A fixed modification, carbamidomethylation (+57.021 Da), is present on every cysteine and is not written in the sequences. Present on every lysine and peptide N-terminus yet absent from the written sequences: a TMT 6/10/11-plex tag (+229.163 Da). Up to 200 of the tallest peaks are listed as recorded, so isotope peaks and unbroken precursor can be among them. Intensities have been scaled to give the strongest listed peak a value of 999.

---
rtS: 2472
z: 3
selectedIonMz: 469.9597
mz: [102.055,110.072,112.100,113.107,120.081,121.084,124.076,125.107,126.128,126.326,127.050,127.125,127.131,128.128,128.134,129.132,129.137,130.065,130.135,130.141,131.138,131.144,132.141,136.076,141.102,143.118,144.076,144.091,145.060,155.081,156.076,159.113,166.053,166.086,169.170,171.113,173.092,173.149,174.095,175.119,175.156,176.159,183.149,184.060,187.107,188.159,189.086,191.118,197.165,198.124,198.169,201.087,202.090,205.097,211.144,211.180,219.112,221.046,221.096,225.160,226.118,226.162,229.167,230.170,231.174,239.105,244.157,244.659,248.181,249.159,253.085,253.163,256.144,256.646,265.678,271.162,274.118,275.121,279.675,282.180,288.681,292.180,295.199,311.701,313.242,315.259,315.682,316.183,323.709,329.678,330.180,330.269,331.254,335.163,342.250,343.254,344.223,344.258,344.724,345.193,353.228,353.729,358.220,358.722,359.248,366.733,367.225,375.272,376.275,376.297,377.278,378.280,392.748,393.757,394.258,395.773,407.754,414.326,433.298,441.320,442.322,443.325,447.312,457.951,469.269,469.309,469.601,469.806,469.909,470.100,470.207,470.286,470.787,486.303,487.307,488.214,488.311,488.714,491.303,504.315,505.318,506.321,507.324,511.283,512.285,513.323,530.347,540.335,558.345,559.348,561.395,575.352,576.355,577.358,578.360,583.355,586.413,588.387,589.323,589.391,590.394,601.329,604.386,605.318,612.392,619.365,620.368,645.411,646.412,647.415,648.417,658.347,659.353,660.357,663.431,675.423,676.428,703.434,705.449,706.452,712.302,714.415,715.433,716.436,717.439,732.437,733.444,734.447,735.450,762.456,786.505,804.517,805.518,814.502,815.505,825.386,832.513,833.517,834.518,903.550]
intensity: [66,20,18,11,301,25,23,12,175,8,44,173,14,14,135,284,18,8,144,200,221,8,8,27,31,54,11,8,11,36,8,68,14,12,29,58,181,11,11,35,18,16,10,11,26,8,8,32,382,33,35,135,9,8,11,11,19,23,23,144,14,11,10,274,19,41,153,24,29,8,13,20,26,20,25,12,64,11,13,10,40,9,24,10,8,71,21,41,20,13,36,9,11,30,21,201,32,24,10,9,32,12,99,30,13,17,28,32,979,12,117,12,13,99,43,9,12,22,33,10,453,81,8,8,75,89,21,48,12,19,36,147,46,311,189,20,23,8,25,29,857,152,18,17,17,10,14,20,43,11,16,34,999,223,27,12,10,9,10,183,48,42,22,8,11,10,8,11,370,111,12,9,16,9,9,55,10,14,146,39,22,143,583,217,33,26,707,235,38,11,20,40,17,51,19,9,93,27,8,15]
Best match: IVFGSVAEK
Probability: 0.99
Theoretical neutral mass: 1406.8539 Da | Explained intensity: 74% | Bonds covered: 8 of 8 | Protein match: Universal stress protein (DQK91_03700, A0A6P1ZKZ7) | Position in protein: 123-131 | Residues whose order the peaks leave open: none
Interpreted peaks: 576.36 y3; 376.28 y1; 505.32 y2; 733.44 b5; 715.43 b5-H2O; 442.32 b2; 646.41 b4; 120.08 immonium F; 129.13 reporter ion; 230.17 tag ion; 734.45 b5 isotope; 577.36 y3 isotope; 131.14 reporter ion; 716.44 b5-H2O isotope; 343.25 b1; 130.14 reporter ion; 487.31 y2-H2O; 589.39 b3; 173.09 int AE-CO; 126.13 reporter ion; 127.13 reporter ion; 244.16 y2-H2O^2+; 506.32 y2 isotope; 705.45 a5; 130.14 reporter ion; 201.09 int AE; 128.13 reporter ion; 377.28 y1 isotope; 647.42 b4 isotope; 832.51 b6; 443.33 b2 isotope; 315.26 a1; 159.11 int SV-CO; 102.06 immonium E; 171.11 int VA; 675.42 y4; 143.12 int VA-CO; 814.50 b6-H2O; 590.39 b3 isotope; 127.05 int GS-H2O; 558.35 y3-H2O; 288.68 y3^2+; 804.52 a6; 706.45 a5 isotope; 735.45 b5 2nd isotope; 717.44 b5-H2O 2nd isotope; 578.36 y3 2nd isotope; 833.52 b6 isotope; 187.11 int SV; 121.08 immonium F isotope; 244.66 y2-H2O^2+ isotope; 344.26 b1 isotope; 488.31 y2-H2O isotope; 414.33 a2; 253.16 y2^2+; 815.51 b6-H2O isotope; 231.17 tag ion isotope; 129.14 reporter ion; 507.32 y2 2nd isotope; 805.52 a6 isotope; 561.40 a3; 903.55 b7; 127.13 reporter ion; 128.13 reporter ion; 279.68 y3-H2O^2+; 359.25 y1-NH3; 648.42 b4 2nd isotope; 378.28 y1 2nd isotope; 145.06 int GS; 559.35 y3-H2O isotope; 174.10 int AE-CO isotope; 762.46 y5; 676.43 y4 isotope; 202.09 int AE isotope; 205.10 int FG; 132.14 reporter ion isotope; 131.14 reporter ion; 834.52 b6 2nd isotope
Probable co-eluting peptide: SPVVLTPTLPR [z=3] - 175.12 y1; 486.30 y4; 513.32 b3; 583.36 y5; 612.39 b4

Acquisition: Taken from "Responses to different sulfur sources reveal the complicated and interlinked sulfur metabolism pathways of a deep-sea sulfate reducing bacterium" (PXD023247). The sample originates from Oceanidesulfovibrio marinus. Sample conditions: run type: fraction series; strain: CS1; material: cells. enzyme=trypsin. The instrument was Q Exactive Plus, and the fragmentation method was HCD.